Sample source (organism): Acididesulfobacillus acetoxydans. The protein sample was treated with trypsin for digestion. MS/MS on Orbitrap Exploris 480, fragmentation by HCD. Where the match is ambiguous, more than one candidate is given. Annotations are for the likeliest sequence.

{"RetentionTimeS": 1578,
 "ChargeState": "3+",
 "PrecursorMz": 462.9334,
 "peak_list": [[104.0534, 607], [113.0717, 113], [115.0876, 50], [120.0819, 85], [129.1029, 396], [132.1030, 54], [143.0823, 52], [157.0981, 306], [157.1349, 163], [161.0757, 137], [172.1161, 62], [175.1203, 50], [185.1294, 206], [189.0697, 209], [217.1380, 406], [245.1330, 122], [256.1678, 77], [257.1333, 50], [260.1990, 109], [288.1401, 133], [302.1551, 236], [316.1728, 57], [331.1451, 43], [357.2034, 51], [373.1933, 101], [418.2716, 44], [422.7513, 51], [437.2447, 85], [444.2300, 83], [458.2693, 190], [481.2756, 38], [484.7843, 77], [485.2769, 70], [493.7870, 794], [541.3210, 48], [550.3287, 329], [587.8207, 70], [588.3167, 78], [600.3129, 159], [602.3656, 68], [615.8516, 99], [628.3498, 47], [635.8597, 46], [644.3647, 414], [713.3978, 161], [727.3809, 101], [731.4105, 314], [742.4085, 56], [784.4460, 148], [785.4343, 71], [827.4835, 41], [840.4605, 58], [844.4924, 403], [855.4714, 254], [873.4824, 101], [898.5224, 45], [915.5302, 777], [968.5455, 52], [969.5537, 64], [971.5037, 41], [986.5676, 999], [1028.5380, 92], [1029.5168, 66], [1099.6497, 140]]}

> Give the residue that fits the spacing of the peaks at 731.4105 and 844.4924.
Measured gap 113.0819 versus residue mass 113.0841: a match to leucine or isoleucine (L/I).

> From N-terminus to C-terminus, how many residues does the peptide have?
Residues: 13.

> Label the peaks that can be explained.
132.10: y1, 260.20: y2, 602.37: y5, 731.41: y6, 844.49: y7, 422.75: y7 2+, 915.53: y8, 458.27: y8 2+, 986.57: y9, 493.79: y9 2+, 1099.65: y10, 550.33: y10 2+, 615.85: y11 2+, 644.36: y12 2+, 157.10: b2, 288.14: b3, 785.43: b8, 628.35: b12 2+, 713.40: y6-H2O, 357.20: y6-H2O 2+, 969.55: y9-NH3, 484.78: y9-H2O 2+, 485.28: y9-NH3 2+, 541.32: y10-H2O 2+, 129.10: a2, 115.09: int AA-CO, 143.08: int AA, 157.13: int IA-CO, 161.08: int GM-CO, 185.13: int IA, 189.07: int GM, 217.14: int MI-CO, 245.13: int MI, 256.17: int IAA, 302.16: int GMI, 316.17: int MIA, 373.19: int GMIA, 104.05: Imm-M

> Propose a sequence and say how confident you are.
VGMIAAIERGEKI (prob. 99%)

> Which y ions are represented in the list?
y1, y2, y5, y6, y7, y8, y9, y10, y11 and y12.

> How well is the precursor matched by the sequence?
Compared with the calculated m/z (462.9306), the error amounts to +6.0 ppm.

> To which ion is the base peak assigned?
It is y9 at m/z 986.5676: the last 9 residues (AAIERGEKI), charge 1+.